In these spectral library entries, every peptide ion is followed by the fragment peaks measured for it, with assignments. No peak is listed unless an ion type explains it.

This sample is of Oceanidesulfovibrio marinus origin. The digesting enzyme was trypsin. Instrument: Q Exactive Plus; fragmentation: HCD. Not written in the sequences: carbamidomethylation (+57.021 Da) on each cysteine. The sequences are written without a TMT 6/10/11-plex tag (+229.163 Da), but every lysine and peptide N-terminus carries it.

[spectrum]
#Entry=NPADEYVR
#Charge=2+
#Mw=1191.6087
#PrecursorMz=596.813
# mz;I;label
102.055;0.05;immonium E
112.087;0.11;immonium R-NH3
136.076;0.36;immonium Y
157.109;0.05;y1-H2O
158.092;0.16;y1-NH3
169.097;0.05;int. PA
175.119;1.00;y1
230.170;0.90;whole tag
257.161;0.14;y2-NH3
316.218;0.19;a1
344.213;0.77;b1
437.250;0.23;y3
512.304;0.08;b3
566.293;0.66;y4
588.298;0.12;p-NH3++
627.330;0.65;b4
756.373;0.36;b5
849.407;0.63;y7
891.442;0.04;a6
919.436;0.28;b6
Match confidence: 99%